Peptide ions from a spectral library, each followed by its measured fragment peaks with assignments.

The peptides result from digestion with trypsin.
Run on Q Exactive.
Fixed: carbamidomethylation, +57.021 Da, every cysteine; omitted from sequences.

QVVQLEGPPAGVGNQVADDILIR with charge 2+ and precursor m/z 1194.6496
[228.134,999] = b2
[1691.910,987] = y17
[1634.887,725] = y16
[175.119,575] = y1
[327.202,510] = b3
[629.398,485] = y5
[1213.655,475] = y11
[1820.951,460] = y18
[438.235,459] = b4-NH3
[514.371,429] = y4
[1369.743,385] = y13
[551.319,350] = b5-NH3
[200.139,331] = a2
[401.287,315] = y3
[1537.832,273] = y15
[310.176,257] = b3-NH3
[815.462,248] = y7
[455.262,213] = b4
[437.251,211] = b4-H2O
[341.217,207] = int. VQL
[371.193,192] = int. QLE
[288.203,187] = y2
[1934.032,185] = y19
[1312.720,171] = y12
[309.192,164] = b3-H2O
[744.425,149] = y6
[568.345,148] = b5
[914.528,147] = y8
[183.113,136]
[242.150,128] = int. QL
[300.155,125] = int. LEG
[1802.937,117] = y18-H2O
[470.260,116] = int. VQLE
[304.343,114]
[817.947,110] = y16++
[1441.773,109]
[469.276,108]
[679.377,69] = b6-H2O
[214.155,67] = int. QL-CO
[550.334,65] = b5-H2O
[736.398,65] = b7-H2O
[211.108,64] = b2-NH3
[422.240,64] = int. PPAGV
[1156.629,64] = y10
[479.260,60] = int. PPAGVG
[243.134,59] = int. LE
[754.410,59] = b7
[697.388,56] = b6
[2063.095,54]
[440.287,51] = int. VVQL
[266.150,51] = int. PPA
[197.129,50]
[1617.867,50] = y16-NH3
[410.202,50]
[1674.885,47] = y17-NH3
[428.214,46] = int. QLEG
[523.324,46]
[1186.140,45] = precursor-NH3++
[1440.782,45] = y14
[210.124,45] = b2-H2O
[468.280,44]
[2301.315,42]
[353.182,42] = int. QLE-H2O
[225.123,41] = int. LE-H2O
Match confidence: almost certain